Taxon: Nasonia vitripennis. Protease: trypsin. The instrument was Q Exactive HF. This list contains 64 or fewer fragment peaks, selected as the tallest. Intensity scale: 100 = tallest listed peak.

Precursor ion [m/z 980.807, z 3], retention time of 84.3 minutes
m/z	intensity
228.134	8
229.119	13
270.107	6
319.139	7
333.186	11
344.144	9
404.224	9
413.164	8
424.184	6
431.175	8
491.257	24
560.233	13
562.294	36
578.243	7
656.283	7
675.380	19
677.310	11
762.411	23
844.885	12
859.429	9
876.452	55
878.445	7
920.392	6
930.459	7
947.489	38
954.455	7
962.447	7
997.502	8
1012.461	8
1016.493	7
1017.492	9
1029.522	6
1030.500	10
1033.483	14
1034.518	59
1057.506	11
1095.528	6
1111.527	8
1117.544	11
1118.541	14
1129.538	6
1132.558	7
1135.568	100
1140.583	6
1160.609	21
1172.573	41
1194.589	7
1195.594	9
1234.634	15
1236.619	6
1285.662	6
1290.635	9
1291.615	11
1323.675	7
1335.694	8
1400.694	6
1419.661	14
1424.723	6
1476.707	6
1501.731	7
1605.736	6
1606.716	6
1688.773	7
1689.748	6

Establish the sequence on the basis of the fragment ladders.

At charge 3+, a precursor m/z of 980.807 gives a neutral mass of 2939.399 Da.

The y series is read from the C-terminus and starts from water plus a proton (19.018):
y(n) 333.186: +314.168 = maybe K + W; order not shown
y(n) 404.224: +71.038 = A
y(n) 491.257: +87.033 = S
y(n) 562.294: +71.037 = A
y(n) 675.380: +113.086 = L/I
y(n) 762.411: +87.031 = S
y(n) 876.452: +114.041 = N
y(n) 947.489: +71.037 = A
y(n) 1034.518: +87.029 = S
y(n) 1135.568: +101.050 = T
y(n) 1234.634: +99.066 = V
y(n) 1335.694: +101.060 = T
MH+ - last y ion: 1604.71 = a stretch of undetermined residues

For the b series, read from the N-terminus and start from a proton (1.007):
b2 229.119: +228.112 = maybe D + L/I, or E + V, or M + P; order not shown
b3 344.144: +115.025 = D
b4 431.175: +87.031 = S
b5 578.243: +147.068 = F
b6 677.310: +99.067 = V
b8 920.392: +243.082 = maybe D + Q, or E + N, or G + W; order not shown
b9 1033.483: +113.091 = L/I
b11 1290.635: +257.152 = maybe E + K, or R + T; order not shown
b12 1419.661: +129.026 = E
b(n) 1605.736: +186.075 = maybe W, or A + D, or E + G; order not shown

So far the sequence reads {228.112}DSFV{243.082}L{257.152}E{186.075}TVTSANSLASA{314.168}, with masses in place of the unread parts. L is written for L/I.

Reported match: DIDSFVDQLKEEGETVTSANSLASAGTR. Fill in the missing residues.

228.112 Da is DI, whose residues add up to 228.111.
243.082 Da is DQ, whose residues add up to 243.086.
257.152 Da is KE, whose residues add up to 257.138.
186.075 Da is GE, whose residues add up to 186.064.
314.168 Da is GTR, whose residues add up to 314.170.
Its calculated mass is 2939.400 Da, and the precursor gives 2939.399.

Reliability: confident
Peaks accounted for:
b2 229.119
y3 333.186
b3 344.144
y4 404.224
b4-H2O 413.164
b4 431.175
y5 491.257
b5-H2O 560.233
y6 562.294
b5 578.243
y7 675.380
b6 677.310
y8 762.411
b15-H2O++ 844.885
y9-NH3 859.429
y9 876.452
b8 920.392
y10-NH3 930.459
y10 947.489
y19++ 954.455
y11-NH3 1017.492
b9 1033.483
y11 1034.518
y12-H2O 1117.544
y12-NH3 1118.541
y22++ 1132.558
y12 1135.568
y13 1234.634
b11 1290.635
y14 1335.694
b12 1419.661
b14 1605.736
b15-H2O 1688.773
b15-NH3 1689.748